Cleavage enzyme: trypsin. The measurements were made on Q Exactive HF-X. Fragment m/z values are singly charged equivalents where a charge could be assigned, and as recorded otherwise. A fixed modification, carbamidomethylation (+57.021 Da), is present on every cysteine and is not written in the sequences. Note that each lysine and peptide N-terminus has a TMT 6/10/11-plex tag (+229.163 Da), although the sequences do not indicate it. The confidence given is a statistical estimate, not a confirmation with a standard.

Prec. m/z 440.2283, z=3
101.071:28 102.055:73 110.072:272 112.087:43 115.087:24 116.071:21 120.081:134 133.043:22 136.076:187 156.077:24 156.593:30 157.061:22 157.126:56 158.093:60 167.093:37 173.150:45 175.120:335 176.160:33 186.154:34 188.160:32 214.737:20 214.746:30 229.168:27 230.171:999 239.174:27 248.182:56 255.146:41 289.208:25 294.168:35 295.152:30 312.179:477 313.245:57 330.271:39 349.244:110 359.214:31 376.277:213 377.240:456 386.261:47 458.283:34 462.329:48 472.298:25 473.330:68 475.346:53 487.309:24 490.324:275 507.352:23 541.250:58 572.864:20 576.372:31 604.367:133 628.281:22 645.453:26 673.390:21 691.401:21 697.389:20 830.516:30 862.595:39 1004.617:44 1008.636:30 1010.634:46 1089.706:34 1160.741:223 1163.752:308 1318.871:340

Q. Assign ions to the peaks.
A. 175.120 = y(1), 312.179 = y(2), 156.593 = y(2)(2+), 541.250 = y(4), 628.281 = y(5), 377.240 = b(1), 490.324 = b(2), 604.367 = b(3), 691.401 = b(4), 158.093 = y(1)-NH3, 294.168 = y(2)-H2O, 295.152 = y(2)-NH3, 673.390 = b(4)-H2O, 349.244 = a(1), 462.329 = a(2), 576.372 = a(3), 110.072 = Imm-H, 112.087 = Imm-R-NH3, 120.081 = Imm-F, 230.171 = tag ion

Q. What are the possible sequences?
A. FLNSSNDHR [secure]

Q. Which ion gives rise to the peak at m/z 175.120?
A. m/z 175.120 is labelled y(1), which refers to the last residue (R), charge 1+.

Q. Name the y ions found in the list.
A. y1, y2, y4 and y5.

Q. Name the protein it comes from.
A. Activating signal cointegrator 1 complex subunit 3 (ASCC3, Q8N3C0), residues 294 to 302.